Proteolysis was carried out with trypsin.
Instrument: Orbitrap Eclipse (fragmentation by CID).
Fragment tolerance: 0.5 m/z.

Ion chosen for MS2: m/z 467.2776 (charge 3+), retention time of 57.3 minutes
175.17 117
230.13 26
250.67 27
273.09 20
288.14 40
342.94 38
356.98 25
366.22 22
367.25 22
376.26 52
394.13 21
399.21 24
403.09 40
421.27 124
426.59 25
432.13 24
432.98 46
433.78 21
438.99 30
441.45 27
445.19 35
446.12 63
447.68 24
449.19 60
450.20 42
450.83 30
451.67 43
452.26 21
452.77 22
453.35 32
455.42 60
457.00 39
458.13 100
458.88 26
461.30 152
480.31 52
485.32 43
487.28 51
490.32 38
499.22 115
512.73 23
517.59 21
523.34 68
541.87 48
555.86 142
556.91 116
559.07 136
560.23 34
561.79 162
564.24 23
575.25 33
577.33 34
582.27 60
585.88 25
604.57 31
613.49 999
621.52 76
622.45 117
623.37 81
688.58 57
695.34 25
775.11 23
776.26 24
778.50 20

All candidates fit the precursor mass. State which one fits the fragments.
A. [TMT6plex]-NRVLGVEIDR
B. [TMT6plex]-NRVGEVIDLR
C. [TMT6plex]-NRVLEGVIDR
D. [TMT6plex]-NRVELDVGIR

It is C, [TMT6plex]-NRVLEGVIDR. In terms of matched b and y ions, the counts are 9 for A, 8 for B, 12 for C and 8 for D.

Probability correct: 95%
Peak assignments: 175.17 y1, 421.27 b5(2+), 461.30 prec-18(3+), 499.22 b7(2+), 555.86 b8(2+), 613.49 b9(2+)